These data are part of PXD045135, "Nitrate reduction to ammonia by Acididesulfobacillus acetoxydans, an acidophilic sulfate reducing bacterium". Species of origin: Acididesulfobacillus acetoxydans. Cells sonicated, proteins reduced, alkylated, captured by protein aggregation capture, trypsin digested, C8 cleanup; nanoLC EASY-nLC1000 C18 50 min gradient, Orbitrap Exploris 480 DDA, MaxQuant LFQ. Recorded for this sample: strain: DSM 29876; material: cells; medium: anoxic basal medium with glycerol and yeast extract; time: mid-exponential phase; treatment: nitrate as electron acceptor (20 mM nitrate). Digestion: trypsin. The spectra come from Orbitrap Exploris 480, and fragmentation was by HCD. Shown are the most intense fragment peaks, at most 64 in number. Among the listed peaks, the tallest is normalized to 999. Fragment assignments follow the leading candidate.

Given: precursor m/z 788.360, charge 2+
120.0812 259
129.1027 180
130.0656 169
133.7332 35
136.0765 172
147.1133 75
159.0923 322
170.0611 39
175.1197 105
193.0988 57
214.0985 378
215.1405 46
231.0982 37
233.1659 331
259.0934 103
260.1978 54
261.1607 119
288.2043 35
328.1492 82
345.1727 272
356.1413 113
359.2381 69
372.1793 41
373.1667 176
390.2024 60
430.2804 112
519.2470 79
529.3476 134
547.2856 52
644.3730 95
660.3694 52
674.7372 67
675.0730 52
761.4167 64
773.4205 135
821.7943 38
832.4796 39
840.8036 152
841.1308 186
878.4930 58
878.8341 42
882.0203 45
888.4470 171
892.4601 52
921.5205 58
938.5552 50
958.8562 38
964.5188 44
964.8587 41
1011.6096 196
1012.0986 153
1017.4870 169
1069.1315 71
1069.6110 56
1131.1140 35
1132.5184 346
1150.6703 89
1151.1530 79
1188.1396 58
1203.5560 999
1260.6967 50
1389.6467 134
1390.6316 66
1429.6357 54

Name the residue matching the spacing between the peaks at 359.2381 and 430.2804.
The match is alanine (A): gap 71.0423, residue mass 71.0371.

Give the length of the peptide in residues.
It has 13 residues.

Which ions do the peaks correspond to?
1203.56 is y11; 1132.52 is y10; 159.09 is immonium W; 345.17 is a2; 373.17 is b2; 888.45 is y8; 1017.49 is y9; 773.42 is y7; 529.35 is y5; 1389.65 is y12; 430.28 is y4; 175.12 is y1; 644.37 is y6; 359.24 is y3; 288.20 is y2

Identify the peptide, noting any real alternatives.
WWADEDEDVAAIR
Confidence: 99%

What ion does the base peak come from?
For m/z 1203.5560, the assignment is y11: the last 11 residues (ADEDEDVAAIR), charge 1+.

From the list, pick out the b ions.
b2.